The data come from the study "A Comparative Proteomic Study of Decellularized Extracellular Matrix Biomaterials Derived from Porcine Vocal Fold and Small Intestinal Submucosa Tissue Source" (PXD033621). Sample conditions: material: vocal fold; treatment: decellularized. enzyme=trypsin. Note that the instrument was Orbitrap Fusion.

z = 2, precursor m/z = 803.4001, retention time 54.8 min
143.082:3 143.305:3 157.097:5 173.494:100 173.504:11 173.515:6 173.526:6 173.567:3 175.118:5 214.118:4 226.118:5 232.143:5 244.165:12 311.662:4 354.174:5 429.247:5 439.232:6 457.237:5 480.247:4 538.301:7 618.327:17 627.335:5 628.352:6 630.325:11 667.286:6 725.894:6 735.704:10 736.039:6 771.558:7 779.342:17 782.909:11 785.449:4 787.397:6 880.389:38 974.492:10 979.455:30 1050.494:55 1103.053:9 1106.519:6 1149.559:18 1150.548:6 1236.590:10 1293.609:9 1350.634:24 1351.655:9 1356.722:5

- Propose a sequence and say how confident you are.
  #1 GVVGGSVAVTC[+58.0055]PYNPK, confident

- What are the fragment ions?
  - 157.097: b2
- 214.118: VGG internal
- 244.165: y2
- 429.247: a6
- 439.232: b6-18
- 457.237: b6
- 538.301: b7-18
- 618.327: y5
- 779.342: y6
- 880.389: y7
- 979.455: y8
- 1050.494: y9
- 1149.559: y10
- 1236.590: y11
- 1293.609: y12
- 1350.634: y13

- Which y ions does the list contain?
  y2, y5, y6, y7, y8, y9, y10, y11, y12 and y13.

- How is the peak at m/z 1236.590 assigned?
  m/z 1236.590 corresponds to y11, i.e. the last 11 residues (SVAVTCPYNPK), charge 1+.